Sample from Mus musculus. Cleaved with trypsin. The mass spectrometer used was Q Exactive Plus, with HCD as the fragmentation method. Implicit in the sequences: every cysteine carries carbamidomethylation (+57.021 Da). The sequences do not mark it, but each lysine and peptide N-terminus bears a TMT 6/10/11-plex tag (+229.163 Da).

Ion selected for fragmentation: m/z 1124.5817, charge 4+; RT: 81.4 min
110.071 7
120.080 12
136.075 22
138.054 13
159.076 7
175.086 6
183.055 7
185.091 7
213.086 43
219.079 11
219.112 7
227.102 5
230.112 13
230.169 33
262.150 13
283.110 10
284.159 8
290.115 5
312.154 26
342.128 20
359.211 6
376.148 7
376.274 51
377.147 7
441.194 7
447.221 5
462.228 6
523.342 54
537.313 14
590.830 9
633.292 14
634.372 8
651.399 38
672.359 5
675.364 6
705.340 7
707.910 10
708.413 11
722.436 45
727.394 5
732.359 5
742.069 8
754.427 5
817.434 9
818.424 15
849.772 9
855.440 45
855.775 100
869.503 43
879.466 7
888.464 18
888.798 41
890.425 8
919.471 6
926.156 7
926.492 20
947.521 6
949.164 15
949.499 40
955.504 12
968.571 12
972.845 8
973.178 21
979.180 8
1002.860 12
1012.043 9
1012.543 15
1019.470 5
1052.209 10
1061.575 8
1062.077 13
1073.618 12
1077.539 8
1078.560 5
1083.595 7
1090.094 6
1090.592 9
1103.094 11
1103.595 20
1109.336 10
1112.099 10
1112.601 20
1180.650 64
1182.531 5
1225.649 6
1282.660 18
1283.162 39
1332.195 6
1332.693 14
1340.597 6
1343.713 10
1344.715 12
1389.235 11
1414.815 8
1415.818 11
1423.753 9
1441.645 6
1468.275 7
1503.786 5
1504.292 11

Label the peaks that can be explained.
376.274 y1 +K, 523.342 y2 +F, 651.399 y3 +Q, 722.436 y4 +A, 869.503 y5 +F, 968.571 y6 +V, 1083.595 y7 +D, 1180.650 y8 +P, 590.830 y8++, 1343.713 y9 +Y, 672.359 y9++, 359.211 b1 +E, 1073.618 b5, 537.313 b5++, 1414.815 b8 +LID, 707.910 b8++, 947.521 b12++, 1012.043 b13++ +E, 1061.575 b14++ +V, 1112.099 b15++ +T, 1282.660 b18++ +PED, 855.440 b18+++, 1332.195 b19++ +V, 888.464 b19+++, 926.156 b20+++ +L, 634.372 y3-NH3, 1103.094 b15-H2O++, 1103.595 b15-NH3++, 159.076 internal SA, 185.091 internal PD-CO, 213.086 internal PD, 219.079 internal AM(ox), 219.112 internal FA, 227.102 internal PE, 230.112 internal SAA, 290.115 internal AAM(ox), 312.154 internal PDV, 342.128 internal PED, 376.148 internal YPD, 377.147 internal SAAM(ox), 441.194 internal PEDV, 110.071 immonium H, 120.080 immonium F, 136.075 immonium Y, 230.169 whole tag, 708.413 b8++ iso1, 855.775 b18+++ iso1, 888.798 b19+++ iso1, 926.492 b20+++ iso1, 1012.543 b13++ iso1, 1062.077 b14++ iso1, 1112.601 b15++ iso1, 1283.162 b18++ iso1, 1332.693 b19++ iso1, 1344.715 y9 iso1, 1415.818 b8 iso1

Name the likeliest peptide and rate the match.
{"ELEKDLIDRHGEEVTPEDVLSAAM(ox)YPDVFAQFK": "very high, 99%"}

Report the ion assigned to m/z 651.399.
That's y3 at m/z 651.399, in other words the last 3 residues (QFK), charge 1+.

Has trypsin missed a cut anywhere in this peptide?
2 (after K4 and R9).

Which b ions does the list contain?
b1, b5, b8, b12, b13, b14, b15, b18, b19 and b20.

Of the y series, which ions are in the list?
y1, y2, y3, y4, y5, y6, y7, y8 and y9.